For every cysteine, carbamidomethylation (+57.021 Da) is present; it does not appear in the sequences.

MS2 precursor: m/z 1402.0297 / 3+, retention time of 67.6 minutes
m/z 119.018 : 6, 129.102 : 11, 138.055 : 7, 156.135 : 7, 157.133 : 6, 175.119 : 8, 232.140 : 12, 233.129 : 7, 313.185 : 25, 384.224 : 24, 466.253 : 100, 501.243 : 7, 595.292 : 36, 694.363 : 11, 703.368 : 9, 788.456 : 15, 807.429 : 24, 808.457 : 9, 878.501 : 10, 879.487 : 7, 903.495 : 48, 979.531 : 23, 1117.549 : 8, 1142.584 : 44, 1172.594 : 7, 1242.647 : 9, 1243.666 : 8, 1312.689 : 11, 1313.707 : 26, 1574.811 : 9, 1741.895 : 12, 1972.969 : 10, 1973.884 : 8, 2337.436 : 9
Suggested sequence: ALQAYKLDPQCWGVNVQPYSGSPANFAVYTALVEPHGR
Reliability: 0.90
Other possibilities: n/a
Modified residues: only the fixed ones
Elemental formula: C191H283N51O55S
Monoisotopic mass: 4203.0636 Da
Share of listed intensity explained: 71%
Bond coverage: 15 of 37
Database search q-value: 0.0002
Source protein: Serine hydroxymethyltransferase, cytosolic (SHMT1, P34896)
Protein's organism: Homo sapiens
Neutral mass: 4203.067 Da
Order taken from the database: A1-Q3, Y5-L7, P9-Y19, S20-S22, P23-F26, A27-V28, A31-L32, P35-H36
Peak identities: 157.133 = a2, 175.119 = y1, 232.140 = y2, 313.185 = b3, 384.224 = b4, 466.253 = y4, 501.243 = int PANFA, 595.292 = y5, 694.363 = y6, 788.456 = b7, 878.501 = y8, 903.495 = b8, 979.531 = y9, 1142.584 = y10, 1172.594 = y22-NH3++, 1312.689 = y12, 1741.895 = y16, 1972.969 = y19

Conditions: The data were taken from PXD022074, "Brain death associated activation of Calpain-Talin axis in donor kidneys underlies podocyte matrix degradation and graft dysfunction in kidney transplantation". Sample organism: Homo sapiens. enzyme=trypsin. Instrument used: Q Exactive HF.